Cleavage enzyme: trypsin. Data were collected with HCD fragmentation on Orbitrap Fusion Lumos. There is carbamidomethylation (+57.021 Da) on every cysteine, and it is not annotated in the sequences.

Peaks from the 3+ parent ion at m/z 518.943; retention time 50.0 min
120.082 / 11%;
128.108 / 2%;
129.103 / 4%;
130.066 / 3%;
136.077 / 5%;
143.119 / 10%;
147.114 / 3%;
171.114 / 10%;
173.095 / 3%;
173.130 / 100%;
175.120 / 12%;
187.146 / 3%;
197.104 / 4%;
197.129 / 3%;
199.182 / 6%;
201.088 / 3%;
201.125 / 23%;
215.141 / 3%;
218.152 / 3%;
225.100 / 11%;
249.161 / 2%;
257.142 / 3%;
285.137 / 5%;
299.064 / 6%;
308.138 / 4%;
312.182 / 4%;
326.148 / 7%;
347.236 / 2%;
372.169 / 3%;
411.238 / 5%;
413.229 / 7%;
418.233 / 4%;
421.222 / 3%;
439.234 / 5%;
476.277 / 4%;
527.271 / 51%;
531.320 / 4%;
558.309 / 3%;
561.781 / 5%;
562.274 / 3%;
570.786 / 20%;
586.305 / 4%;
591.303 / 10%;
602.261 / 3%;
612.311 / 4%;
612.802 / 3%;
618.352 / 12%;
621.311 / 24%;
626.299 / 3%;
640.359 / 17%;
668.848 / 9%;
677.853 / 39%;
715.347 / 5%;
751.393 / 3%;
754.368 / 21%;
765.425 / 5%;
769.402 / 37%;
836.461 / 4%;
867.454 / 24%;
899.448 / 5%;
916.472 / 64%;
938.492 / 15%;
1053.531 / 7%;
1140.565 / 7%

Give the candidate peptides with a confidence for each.
1. SLLTSHFEINTHR, probability 0.99

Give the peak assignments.
imm F at 120.082 | a_2 at 173.130 | y_1 at 175.120 | LT-28 internal at 187.146 | SH-28 internal at 197.104 | LT-18 internal at 197.129 | b_2 at 201.125 | LT internal at 215.141 | SH internal at 225.100 | HF-28 internal at 257.142 | HF internal at 285.137 | TSH-18 internal at 308.138 | y_2 at 312.182 | TSH internal at 326.148 | SHF internal at 372.169 | y_3 at 413.229 | LTSH internal at 439.234 | y_4 at 527.271 | y_9-18^2 at 561.781 | y_9-17^2 at 562.274 | y_9^2 at 570.786 | y_10-18^2 at 612.311 | y_10-17^2 at 612.802 | y_10^2 at 621.311 | y_5 at 640.359 | y_11-18^2 at 668.848 | y_11^2 at 677.853 | y_6-18 at 751.393 | y_6 at 769.402 | y_7-17 at 899.448 | y_7 at 916.472 | y_8 at 1053.531 | y_9 at 1140.565
Another precursor seems to contribute: VALYDESLK, charge 2, m/z 519.28; its peaks: y_1 at 147.114 | b_2 at 171.114 | y_4 at 476.277 | y_5 at 591.303 | y_6 at 754.368 | y_7 at 867.454 | y_8 at 938.492